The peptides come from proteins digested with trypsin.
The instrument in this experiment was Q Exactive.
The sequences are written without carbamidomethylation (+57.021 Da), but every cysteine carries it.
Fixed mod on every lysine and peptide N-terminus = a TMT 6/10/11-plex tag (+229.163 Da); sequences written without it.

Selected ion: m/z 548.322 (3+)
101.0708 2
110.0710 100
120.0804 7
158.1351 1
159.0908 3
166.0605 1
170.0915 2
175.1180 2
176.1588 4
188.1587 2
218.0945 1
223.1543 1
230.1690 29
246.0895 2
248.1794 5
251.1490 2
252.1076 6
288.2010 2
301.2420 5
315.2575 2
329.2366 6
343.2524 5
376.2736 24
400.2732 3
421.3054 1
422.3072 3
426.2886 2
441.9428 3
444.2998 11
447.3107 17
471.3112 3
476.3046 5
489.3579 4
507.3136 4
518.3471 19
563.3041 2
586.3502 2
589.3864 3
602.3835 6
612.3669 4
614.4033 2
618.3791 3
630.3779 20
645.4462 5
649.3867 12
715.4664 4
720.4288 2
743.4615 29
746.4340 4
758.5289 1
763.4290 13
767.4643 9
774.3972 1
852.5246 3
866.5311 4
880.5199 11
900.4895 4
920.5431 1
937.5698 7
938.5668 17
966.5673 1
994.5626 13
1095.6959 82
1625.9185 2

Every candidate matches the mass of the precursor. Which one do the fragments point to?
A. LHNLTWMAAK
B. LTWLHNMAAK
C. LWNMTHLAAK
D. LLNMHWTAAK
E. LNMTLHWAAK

Option B, LTWLHNMAAK. Count the b and y ions that match: 7 for A, 13 for B, 5 for C, 5 for D and 5 for E.

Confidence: almost certain
Fragment annotation:
Imm-H 110.07
Imm-W 159.09
internal NM-28 218.09
internal LH-28 223.15
cleaved tag 230.17
internal NM 246.09
internal LH 251.15
internal HN 252.11
a1 315.26
b1 343.25
y1 376.27
b2-18 426.29
b2 444.30
y2 447.31
y3 518.35
b7^2 563.30
a3 602.38
b3-18 612.37
b3 630.38
y4 649.39
a4 715.47
b4 743.46
y5 763.43
a5 852.52
b5 880.52
y6 900.49
a6 966.57
b6 994.56